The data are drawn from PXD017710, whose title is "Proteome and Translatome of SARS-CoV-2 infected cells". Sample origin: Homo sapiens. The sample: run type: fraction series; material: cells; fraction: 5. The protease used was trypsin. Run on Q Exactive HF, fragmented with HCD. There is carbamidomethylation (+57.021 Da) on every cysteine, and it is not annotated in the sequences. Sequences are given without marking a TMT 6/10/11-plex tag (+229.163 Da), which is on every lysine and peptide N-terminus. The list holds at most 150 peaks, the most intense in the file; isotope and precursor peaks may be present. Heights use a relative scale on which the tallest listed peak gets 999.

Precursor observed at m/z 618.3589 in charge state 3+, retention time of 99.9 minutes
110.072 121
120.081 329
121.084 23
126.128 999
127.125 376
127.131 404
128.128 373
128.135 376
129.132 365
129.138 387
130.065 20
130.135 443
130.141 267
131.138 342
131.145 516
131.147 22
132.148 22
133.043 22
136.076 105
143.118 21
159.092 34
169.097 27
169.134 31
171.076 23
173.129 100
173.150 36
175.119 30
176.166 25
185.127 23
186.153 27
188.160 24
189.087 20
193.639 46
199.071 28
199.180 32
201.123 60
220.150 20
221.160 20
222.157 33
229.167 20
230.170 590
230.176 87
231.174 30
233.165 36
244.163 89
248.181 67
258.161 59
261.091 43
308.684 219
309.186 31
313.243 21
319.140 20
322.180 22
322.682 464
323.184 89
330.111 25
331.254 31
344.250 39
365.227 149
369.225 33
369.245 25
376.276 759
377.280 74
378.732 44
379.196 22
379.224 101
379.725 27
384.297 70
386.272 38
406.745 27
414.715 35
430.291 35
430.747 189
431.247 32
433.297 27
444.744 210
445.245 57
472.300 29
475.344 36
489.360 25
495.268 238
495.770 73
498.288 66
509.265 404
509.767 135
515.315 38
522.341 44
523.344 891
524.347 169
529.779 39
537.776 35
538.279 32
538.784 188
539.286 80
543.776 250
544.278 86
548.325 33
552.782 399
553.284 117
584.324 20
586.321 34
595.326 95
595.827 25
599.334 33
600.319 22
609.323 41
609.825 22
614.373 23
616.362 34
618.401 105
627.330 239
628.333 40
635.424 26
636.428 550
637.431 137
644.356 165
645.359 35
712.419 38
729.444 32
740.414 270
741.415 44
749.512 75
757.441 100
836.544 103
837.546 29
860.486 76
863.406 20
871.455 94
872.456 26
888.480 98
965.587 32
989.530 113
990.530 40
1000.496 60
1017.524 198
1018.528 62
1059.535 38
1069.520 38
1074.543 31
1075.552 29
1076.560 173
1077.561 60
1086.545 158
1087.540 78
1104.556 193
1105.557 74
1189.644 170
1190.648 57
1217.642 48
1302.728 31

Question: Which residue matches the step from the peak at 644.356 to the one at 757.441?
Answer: Between the peaks lies a gap of 113.085, matching leucine or isoleucine (L/I), for which the residue mass is 113.084.

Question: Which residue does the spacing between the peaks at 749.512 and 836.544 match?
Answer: A residue mass of 87.032, that of serine (S), matches the observed gap of 87.032.

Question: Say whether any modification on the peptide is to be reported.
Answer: No reportable modification.

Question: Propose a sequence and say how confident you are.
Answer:
1. REEIMESILFK: confident

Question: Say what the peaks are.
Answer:
tag reporter: 126.128
y2: 523.344
y1: 376.276
tag ion: 230.170
y3: 636.428
tag reporter: 131.145
b3(2+): 322.682
tag reporter: 130.135
tag reporter: 127.131
b6(2+): 509.265
b7(2+): 552.782
tag reporter: 129.138
tag reporter: 128.135
tag reporter: 127.125
tag reporter: 128.128
tag reporter: 129.132
tag reporter: 131.138
F immonium: 120.081
b4-NH3: 740.414
tag reporter: 130.141
b7-H2O(2+): 543.776
b3-NH3: 627.330
b5(2+): 444.744
b6: 1017.524
b7: 1104.556
a7: 1076.560
a8: 1189.644
y2+i: 524.347
b3: 644.356
b7-H2O: 1086.545
y3+i: 637.431
b6(2+)+i: 509.767
b7(2+)+i: 553.284
a6: 989.530
y5: 836.544
b4(2+): 379.224
SI-CO internal: 173.129
b4: 757.441
b5: 888.480
b5-NH3: 871.455
b3(2+)+i: 323.184
b7-H2O(2+)+i: 544.278
b7-H2O+i: 1087.540
a5: 860.486
y4: 749.512
y1+i: 377.280
b7+i: 1105.557
b2-NH3: 498.288
b6+i: 1018.528
SI internal: 201.123
b6-NH3: 1000.496
a7+i: 1077.561
b2(2+): 258.161
a8+i: 1190.648
b5(2+)+i: 445.245
b8: 1217.642
b1(2+): 193.639
b4-NH3+i: 741.415
ME internal: 261.091
b8(2+): 609.323
b3-NH3+i: 628.333
a6+i: 990.530
b1: 386.272
b2: 515.315
b3+i: 645.359
a3: 616.362
y6: 965.587
a4: 729.444
tag ion+i: 231.174
y5+i: 837.546
b4(2+)+i: 379.725
b5-NH3+i: 872.456
F immonium+i: 121.084
tag reporter: 131.147
b8-H2O(2+): 600.319
b8(2+)+i: 609.825
tag reporter+i: 132.148